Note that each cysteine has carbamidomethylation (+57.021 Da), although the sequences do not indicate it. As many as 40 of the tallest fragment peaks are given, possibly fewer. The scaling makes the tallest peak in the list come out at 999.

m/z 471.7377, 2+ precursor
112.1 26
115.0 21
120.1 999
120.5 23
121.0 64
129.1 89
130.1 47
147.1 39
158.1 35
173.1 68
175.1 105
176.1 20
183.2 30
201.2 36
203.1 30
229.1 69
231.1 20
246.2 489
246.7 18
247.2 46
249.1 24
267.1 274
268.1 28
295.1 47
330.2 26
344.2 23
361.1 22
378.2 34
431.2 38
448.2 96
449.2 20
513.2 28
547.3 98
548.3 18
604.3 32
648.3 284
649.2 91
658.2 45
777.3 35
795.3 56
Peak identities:
- 175.1: y1 +R
- 246.2: y2 +A
- 361.1: y3 +D
- 448.2: y4 +S
- 547.3: y5 +V
- 648.3: y6 +T
- 795.3: y7 +F
- 295.1: b2 +FF
- 158.1: y1-NH3
- 229.1: y2-NH3
- 344.2: y3-NH3
- 431.2: y4-NH3
- 777.3: y7-H2O
- 378.2: b3-H2O
- 267.1: a2
- 449.2: y4 13C
- 548.3: y5 13C
- 649.2: y6 13C
Potential peptides:
- FFTVSDAR (confidence 0.99)
Mods: none; Error: +0.2 ppm; Intensity explained: 51%; From protein: Cation/acetate symporter ActP (actP, Q8X5T7); Protein positions: 285-292; Taxon: Escherichia coli; Observed mass: 941.461 Da; Residues whose order the peaks leave open: none

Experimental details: The sample material stems from Escherichia coli. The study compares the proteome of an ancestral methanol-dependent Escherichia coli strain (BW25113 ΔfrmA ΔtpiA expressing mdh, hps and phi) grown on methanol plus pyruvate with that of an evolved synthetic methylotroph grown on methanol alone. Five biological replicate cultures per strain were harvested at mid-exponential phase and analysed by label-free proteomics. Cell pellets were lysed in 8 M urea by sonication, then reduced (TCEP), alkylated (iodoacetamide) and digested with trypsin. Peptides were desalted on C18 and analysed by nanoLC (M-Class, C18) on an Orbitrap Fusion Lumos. Recorded for this sample: material: cells. Protease used: trypsin. Instrument | Orbitrap Fusion Lumos. Expect fragment mass errors of up to 0.5 m/z.